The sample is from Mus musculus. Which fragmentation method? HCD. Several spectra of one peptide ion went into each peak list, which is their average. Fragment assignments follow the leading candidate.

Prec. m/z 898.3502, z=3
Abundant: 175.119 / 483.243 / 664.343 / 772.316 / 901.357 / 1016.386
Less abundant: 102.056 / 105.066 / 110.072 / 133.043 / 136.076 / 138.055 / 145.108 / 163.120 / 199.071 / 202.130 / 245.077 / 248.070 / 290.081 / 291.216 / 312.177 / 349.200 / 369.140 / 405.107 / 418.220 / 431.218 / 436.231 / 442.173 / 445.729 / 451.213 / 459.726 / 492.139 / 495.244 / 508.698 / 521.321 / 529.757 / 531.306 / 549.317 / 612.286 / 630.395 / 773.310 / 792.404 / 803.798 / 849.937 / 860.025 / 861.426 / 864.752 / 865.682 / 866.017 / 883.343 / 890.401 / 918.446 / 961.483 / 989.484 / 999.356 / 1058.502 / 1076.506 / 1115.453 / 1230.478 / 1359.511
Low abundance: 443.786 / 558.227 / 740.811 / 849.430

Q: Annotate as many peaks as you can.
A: {"664.343": "b5", "175.119": "y1", "483.243": "y4", "772.316": "y6", "901.357": "y7", "989.484": "b9-H3PO4", "612.286": "y5", "1230.478": "y10", "549.317": "b4", "792.404": "b6", "918.446": "b8-H3PO4", "1115.453": "y9", "405.107": "internal-C[Carbamidomethyl]ED", "436.231": "b3", "531.306": "b4-H2O", "133.043": "imm. C(cam)", "492.139": "internal-SC[Carbamidomethyl]ED", "312.177": "y2", "248.070": "internal-SC[Carbamidomethyl]", "418.220": "b3-H2O", "773.310": "y6 isotope", "883.343": "y7-H2O", "861.426": "b7-H3PO4", "145.108": "tag ion", "349.200": "b2", "290.081": "internal-C[Carbamidomethyl]E", "442.173": "y7-H2O++", "508.698": "y8++", "102.056": "imm. E", "1076.506": "b10-H3PO4", "110.072": "imm. H", "202.130": "b1", "1359.511": "y11", "245.077": "internal-ED", "803.798": "y13++", "521.321": "a4", "558.227": "y9++"}

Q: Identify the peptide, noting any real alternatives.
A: [iTRAQ4plex]-GFSLDQS[Phospho]GASC[Carbamidomethyl]EDVDEC[Carbamidomethyl]EGNHR [almost certain]

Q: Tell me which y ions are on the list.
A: y1, y2, y4, y5, y6, y7, y8, y9, y10, y11 and y13.

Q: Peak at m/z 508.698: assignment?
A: m/z: 508.698 | Ion: y8++ | Description: the last 8 residues (DECEGNHR), charge 2+

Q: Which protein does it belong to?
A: Fibrillin-1 (Fbn1, Q61554), residues 2557 to 2578.

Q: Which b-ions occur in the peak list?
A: b1, b2, b3, b4, b5 and b6.